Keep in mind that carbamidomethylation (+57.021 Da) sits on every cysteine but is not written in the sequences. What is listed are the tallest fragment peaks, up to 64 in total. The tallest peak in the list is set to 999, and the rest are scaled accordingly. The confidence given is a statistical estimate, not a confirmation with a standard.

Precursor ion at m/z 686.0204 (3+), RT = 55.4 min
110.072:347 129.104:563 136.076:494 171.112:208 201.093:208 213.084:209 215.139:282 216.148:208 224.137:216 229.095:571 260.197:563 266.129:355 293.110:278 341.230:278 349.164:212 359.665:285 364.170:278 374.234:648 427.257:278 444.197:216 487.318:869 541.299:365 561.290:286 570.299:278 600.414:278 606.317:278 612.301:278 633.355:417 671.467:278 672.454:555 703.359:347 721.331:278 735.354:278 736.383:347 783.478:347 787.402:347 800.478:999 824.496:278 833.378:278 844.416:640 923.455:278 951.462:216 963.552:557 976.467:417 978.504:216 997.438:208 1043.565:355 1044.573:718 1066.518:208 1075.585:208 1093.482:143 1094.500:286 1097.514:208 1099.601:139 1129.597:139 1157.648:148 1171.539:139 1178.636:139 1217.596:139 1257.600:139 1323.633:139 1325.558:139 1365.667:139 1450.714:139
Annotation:
260.197	y2 +IK
374.234	y3 +N
487.318	y4 +L
600.414	y5 +L
800.478	y7 +EA
963.552	y8 +Y
229.095	b2 +NN
735.354	b6
1093.482	b9 +TQE
129.104	y1-H2O
1075.585	y9-NH3
359.665	b6-NH3²⁺
427.257	int EALL
110.072	Imm-H
136.076	Imm-Y
Likeliest peptide: NNIQHQTQEYEALLNIK - 0.99
Formula: C89H142N26O30 | Precursor error: +0.4 ppm | Backbone bonds with an ion: 8 of 16 | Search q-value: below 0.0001 | Measured neutral mass: 2055.039 Da

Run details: The material is from Cyprinus carpio. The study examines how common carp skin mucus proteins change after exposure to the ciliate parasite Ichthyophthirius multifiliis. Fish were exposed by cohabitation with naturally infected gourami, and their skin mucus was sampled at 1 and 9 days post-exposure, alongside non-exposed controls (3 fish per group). The protein sample was treated with trypsin for digestion. MS used: TripleTOF 5600.